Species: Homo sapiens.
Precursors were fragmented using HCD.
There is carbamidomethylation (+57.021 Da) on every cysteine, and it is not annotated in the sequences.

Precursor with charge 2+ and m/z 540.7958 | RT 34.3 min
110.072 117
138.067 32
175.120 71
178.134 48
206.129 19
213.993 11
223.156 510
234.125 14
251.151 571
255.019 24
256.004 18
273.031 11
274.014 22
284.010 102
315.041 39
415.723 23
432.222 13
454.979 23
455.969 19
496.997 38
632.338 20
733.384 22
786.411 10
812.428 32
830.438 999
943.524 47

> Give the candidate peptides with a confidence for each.
1. HLPTSLAADR (confidence 99%)

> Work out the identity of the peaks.
175.120 is y1 | 432.222 is y4 | 632.338 is y6 | 733.384 is y7 | 830.438 is y8 | 415.723 is y8(2+) | 943.524 is y9 | 251.151 is b2 | 812.428 is y8-H2O | 223.156 is a2 | 110.072 is Imm-H

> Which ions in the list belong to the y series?
y1, y4, y6, y7, y8 and y9.

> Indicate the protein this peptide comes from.
Uncharacterized protein C19orf44 (C19orf44, Q9H6X5), residues 278 to 287.

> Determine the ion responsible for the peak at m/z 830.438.
Identity of m/z 830.438: y8 - the last 8 residues (PTSLAADR), charge 1+.